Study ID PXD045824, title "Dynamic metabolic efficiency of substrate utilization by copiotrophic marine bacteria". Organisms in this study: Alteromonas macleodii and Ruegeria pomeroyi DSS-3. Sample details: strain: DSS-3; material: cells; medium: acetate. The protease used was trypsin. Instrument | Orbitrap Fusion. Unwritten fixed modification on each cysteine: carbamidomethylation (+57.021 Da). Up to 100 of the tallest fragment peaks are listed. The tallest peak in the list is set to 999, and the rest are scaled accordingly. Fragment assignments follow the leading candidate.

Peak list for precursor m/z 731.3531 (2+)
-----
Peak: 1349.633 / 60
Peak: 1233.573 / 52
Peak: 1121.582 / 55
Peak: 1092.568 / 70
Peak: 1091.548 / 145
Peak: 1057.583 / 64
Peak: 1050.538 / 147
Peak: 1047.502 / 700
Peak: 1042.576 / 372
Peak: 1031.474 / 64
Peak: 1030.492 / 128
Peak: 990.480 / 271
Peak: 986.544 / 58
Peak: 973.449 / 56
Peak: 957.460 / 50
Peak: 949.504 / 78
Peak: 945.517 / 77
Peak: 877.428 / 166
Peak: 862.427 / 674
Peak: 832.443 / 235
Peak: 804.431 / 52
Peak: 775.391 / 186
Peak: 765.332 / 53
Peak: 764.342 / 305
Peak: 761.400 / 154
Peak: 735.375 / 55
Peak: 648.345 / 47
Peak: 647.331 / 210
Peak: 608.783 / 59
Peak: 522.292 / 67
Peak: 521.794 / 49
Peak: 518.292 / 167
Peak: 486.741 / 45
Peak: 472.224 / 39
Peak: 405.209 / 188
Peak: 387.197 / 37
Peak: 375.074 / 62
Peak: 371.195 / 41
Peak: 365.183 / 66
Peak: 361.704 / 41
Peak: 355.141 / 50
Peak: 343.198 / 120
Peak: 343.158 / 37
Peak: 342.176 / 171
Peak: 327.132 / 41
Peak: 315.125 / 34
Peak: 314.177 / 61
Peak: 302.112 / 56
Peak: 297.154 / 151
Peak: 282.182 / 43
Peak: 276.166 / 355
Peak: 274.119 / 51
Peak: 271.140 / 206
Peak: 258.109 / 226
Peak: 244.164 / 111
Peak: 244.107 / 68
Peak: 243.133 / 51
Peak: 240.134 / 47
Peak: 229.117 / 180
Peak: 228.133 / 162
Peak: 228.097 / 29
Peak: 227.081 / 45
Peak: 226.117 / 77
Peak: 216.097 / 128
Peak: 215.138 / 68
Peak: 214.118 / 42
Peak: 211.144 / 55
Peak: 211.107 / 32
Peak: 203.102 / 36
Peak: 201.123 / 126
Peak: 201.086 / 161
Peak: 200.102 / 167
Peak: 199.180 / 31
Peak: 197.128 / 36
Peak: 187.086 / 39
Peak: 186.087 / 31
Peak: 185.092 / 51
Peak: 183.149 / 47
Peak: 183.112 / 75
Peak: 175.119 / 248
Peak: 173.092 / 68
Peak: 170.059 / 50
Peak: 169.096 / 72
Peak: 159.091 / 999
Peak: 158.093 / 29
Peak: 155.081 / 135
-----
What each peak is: 158.093 y1-NH3, 159.091 Imm-W, 175.119 y1, 186.087 int. GQ, 201.123 a2, 211.107 b2-H2O, 215.138 int. EL-CO, 216.097 int. QS, 229.117 b2, 243.133 int. EL, 244.107 int. WG, 258.109 int. QE, 274.119 int. DW-CO, 276.166 y2, 302.112 int. DW, 387.197 a3, 405.209 y3, 472.224 b4, 486.741 y8-H2O²⁺, 518.292 y4, 608.783 y10-NH3²⁺, 647.331 y5, 775.391 y6, 862.427 y7, 973.449 y8-NH3, 990.480 y8, 1030.492 y9-NH3, 1047.502 y9, 1233.573 y10
What it could be:
  LDWGQSQELETR	almost certain
Formula: C62H96N18O23; Intensity explained: 52%; Protein: ATP-dependent helicase HrpB (hrpB, Q5LUT1); Location: 700-711; Observed mass: 1460.692 Da; Residues the ladder does not order: L1-D2
Looks chimeric with: AAAGAATTLEQLM(+15.99)AK, 2+, precursor 731.88. Ions: 214.118 b3, 271.140 b4, 342.176 b5, 365.183 y3, 949.504 y8, 1121.582 y10